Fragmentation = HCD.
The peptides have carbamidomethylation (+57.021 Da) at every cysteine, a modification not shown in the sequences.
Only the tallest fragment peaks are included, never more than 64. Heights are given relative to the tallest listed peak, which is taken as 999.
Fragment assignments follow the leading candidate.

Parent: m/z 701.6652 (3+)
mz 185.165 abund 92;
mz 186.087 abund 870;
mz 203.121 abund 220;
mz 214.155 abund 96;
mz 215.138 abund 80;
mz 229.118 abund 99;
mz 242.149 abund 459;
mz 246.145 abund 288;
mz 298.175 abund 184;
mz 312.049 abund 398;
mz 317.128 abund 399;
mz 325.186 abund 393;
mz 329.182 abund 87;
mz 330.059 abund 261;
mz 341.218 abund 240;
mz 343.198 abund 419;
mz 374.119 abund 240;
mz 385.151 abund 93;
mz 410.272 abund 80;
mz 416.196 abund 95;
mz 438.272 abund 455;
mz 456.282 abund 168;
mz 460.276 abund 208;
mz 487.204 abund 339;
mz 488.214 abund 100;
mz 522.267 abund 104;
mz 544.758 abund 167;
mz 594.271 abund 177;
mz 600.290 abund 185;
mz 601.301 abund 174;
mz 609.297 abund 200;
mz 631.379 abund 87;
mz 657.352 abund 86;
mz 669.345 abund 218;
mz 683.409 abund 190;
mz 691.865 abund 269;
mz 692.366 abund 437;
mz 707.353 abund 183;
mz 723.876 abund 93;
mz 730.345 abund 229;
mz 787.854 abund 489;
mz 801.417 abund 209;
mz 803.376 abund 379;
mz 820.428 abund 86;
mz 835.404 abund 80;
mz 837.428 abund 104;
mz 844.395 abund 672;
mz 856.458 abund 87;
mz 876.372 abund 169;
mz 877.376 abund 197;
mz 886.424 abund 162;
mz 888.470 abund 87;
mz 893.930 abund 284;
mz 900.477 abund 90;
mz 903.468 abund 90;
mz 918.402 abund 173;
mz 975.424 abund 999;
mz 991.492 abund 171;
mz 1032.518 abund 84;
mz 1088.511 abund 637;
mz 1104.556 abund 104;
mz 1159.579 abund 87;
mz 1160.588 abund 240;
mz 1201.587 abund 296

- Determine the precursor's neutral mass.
  Take the m/z, subtract 1.00728, multiply what remains by 3, and you get 2101.974 Da.

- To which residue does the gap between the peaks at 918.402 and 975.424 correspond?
  A residue mass of 57.021, that of glycine (G), matches the observed gap of 57.022.

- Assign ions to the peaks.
  522.267 [y4], 609.297 [y5], 803.376 [y7], 918.402 [y8], 975.424 [y9], 488.214 [y9++], 1088.511 [y10], 544.758 [y10++], 1201.587 [y11], 601.301 [y11++], 730.345 [y13++], 787.854 [y14++], 844.395 [y15++], 893.930 [y16++], 186.087 [b2], 317.128 [b3], 416.196 [b4], 835.404 [y15-H2O++], 229.118 [ID internal], 374.119 [DEE internal], 487.204 [IDEE internal]

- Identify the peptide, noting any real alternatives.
  GQMVIDEELLGDGHSYSPR
Chance of being right: 99%

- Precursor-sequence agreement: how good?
  m/z (calc) = 701.6652; error = 0.0 ppm.

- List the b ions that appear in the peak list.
  b2, b3 and b4.